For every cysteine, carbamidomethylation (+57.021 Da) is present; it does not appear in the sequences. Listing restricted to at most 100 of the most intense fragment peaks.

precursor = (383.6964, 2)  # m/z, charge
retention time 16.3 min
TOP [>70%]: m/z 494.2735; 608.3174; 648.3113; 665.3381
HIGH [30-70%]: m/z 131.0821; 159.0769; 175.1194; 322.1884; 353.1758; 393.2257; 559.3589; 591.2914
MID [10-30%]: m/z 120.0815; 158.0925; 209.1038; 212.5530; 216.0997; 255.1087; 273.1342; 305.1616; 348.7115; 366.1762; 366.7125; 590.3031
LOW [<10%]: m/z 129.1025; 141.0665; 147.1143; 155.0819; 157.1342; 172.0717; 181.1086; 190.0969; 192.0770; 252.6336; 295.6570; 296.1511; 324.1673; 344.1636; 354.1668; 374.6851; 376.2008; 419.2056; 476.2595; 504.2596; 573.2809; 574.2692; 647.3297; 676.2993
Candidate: TGNTAFR (confident, 99%)
Formula: C32H51N11O11; Calculated mass: 765.3770 Da; Error: +1.7 ppm; Explained intensity: 78%; Bond coverage: 6 of 6; Neutral mass: 765.378 Da
Marked peaks: 120.0815 -> immonium F | 131.0821 -> a2 | 141.0665 -> b2-H2O | 158.0925 -> y1-NH3 | 159.0769 -> b2 | 172.0717 -> internal GN | 175.1194 -> y1 | 216.0997 -> internal NT | 255.1087 -> b3-H2O | 295.6570 -> y5-H2O²⁺ | 296.1511 -> y5-NH3²⁺ | 305.1616 -> y2-NH3 | 322.1884 -> y2 | 324.1673 -> y6-H2O²⁺ | 376.2008 -> y3-NH3 | 393.2257 -> y3 | 476.2595 -> y4-H2O | 494.2735 -> y4 | 574.2692 -> b6-H2O | 590.3031 -> y5-H2O | 591.2914 -> y5-NH3 | 608.3174 -> y5 | 647.3297 -> y6-H2O | 648.3113 -> y6-NH3 | 665.3381 -> y6

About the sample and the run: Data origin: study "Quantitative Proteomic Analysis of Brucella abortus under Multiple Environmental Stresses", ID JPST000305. This sample is of Brucella abortus origin. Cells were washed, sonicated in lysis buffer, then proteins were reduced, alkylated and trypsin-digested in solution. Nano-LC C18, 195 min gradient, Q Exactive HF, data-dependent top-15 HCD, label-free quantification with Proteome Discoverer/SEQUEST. The peptides result from digestion with trypsin.